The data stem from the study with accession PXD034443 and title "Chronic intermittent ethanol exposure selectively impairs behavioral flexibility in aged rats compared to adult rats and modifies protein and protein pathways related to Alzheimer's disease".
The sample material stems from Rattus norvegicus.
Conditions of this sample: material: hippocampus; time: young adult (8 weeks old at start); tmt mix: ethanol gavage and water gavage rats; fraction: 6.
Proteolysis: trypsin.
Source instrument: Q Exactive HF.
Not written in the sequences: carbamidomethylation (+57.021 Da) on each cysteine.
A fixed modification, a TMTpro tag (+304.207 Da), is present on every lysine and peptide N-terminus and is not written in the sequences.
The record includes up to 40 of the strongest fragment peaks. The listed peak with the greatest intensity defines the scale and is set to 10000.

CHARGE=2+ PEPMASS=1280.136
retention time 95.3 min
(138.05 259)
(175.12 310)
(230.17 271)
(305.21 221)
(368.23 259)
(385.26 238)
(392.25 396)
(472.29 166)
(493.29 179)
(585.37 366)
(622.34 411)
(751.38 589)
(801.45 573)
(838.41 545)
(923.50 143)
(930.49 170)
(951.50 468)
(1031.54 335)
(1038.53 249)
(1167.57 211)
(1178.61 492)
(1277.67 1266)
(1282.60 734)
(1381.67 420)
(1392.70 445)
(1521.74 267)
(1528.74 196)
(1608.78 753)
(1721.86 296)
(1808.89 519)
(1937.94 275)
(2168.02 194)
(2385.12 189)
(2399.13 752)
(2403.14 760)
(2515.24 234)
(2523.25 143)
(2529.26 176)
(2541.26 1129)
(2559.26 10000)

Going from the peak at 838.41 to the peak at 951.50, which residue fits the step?
A difference of 113.09 is observed; it matches leucine or isoleucine (L/I), residue mass 113.08.

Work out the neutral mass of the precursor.
2558.257 Da; that is (m/z − 1.00728) times 2.

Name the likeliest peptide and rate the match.
- STEESLSEDVFTESELSPIR (0.99)

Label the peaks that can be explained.
y1 = 175.12, y3 = 385.26, y4 = 472.29, y5 = 585.37, y7 = 801.45, y8 = 930.49, y9 = 1031.54, y10 = 1178.61, y11 = 1277.67, y12 = 1392.70, y13 = 1521.74, y14 = 1608.78, y15 = 1721.86, y16 = 1808.89, y17 = 1937.94, y19 = 2168.02, b1 = 392.25, b2 = 493.29, b3 = 622.34, b4 = 751.38, b5 = 838.41, b6 = 951.50, b7 = 1038.53, b8 = 1167.57, b9 = 1282.60, b10 = 1381.67, b11 = 1528.74, y3-NH3 = 368.23, a6 = 923.50, prec = 2559.26, whole tag = 305.21

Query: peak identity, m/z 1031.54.
The ion observed at m/z 1031.54 is y9. It represents the last 9 residues (TESELSPIR), charge 1+.

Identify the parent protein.
Oxidation resistance protein 1 (Oxr1, Q4V8B0), residues 323 to 342.